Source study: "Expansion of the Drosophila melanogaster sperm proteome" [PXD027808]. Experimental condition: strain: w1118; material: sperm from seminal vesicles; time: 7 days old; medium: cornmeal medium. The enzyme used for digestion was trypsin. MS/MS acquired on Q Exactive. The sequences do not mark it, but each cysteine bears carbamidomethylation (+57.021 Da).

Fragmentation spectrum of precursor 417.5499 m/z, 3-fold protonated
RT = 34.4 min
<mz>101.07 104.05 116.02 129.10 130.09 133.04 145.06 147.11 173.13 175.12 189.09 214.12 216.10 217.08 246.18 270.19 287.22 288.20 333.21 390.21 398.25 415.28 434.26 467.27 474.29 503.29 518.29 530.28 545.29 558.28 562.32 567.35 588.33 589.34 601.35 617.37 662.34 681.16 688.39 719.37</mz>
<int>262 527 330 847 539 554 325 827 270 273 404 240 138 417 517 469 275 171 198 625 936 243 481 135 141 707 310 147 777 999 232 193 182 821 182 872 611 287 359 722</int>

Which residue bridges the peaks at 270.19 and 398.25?
The interval measures 128.06 and matches glutamine (Q), residue mass 128.06.

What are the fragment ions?
- 147.11: y1 +K
- 246.18: y2 +V
- 333.21: y3 +S
- 434.26: y4 +T
- 562.32: y5 +Q
- 270.19: b2 +RI
- 398.25: b3 +Q
- 558.28: b4 +C
- 129.10: y1-H2O
- 130.09: y1-NH3
- 545.29: y5-NH3
- 530.28: a4
- 101.07: immonium Q
- 104.05: immonium M
- 133.04: immonium C(cam)

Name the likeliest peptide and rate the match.
RIQCMQTSVK
P(correct): 99%